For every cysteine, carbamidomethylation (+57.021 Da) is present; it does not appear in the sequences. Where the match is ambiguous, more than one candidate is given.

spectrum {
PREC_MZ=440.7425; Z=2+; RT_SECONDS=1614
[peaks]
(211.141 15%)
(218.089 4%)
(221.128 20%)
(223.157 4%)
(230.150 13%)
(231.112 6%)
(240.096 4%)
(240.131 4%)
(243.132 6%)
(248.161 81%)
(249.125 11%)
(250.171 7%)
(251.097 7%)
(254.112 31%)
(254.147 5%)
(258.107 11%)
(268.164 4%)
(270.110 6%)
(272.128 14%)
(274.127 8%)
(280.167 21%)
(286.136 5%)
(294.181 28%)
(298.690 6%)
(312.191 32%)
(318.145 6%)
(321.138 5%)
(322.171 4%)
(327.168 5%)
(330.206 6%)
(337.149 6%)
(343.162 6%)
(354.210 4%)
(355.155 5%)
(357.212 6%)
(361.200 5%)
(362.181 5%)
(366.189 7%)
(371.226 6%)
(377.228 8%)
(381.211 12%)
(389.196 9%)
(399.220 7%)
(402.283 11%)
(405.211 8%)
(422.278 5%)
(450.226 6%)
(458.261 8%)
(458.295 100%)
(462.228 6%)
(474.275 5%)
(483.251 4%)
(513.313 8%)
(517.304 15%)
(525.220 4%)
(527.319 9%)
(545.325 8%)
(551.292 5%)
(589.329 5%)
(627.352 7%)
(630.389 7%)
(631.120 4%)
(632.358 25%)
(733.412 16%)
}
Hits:
1) FTSSPITK | 0.99
Modified residues: none
Formula: C40H65N9O13
Monoisotopic mass: 879.4702 Da
Precursor mass error: +0.3 ppm
Share of listed intensity explained: 52%
Cleavages seen: 5 of 7
Specificity: one end was not made by the enzyme
Residues whose order the peaks leave open: P5-I6, T7-K8
Annotation: y2 248.161 | y4 458.295 | y5 545.325 | y6 632.358 | y7 733.412 | b2 249.125 | y2-18 230.150 | y5-18 527.319 | b2-18 231.112 | b3-18 318.145 | a2 221.128 | PI internal 211.141 | PIT-18 internal 294.181 | PIT internal 312.191 | SPIT internal 399.220

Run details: Derived from Arabidopsis thaliana. GS-tagged KNL2 was affinity-purified on IgG magnetic beads from PSB-D cell extracts, separated by SDS-PAGE, and the gel lanes were sliced and digested in-gel with trypsin. Peptides were run on a C18 nanoLC coupled to a maXis plus UHR-QTOF with DDA and CID. Experimental condition: extract: IgG bead affinity purification, in-gel tryptic digest. Peptides were generated by digestion with trypsin. Instrument = maXis.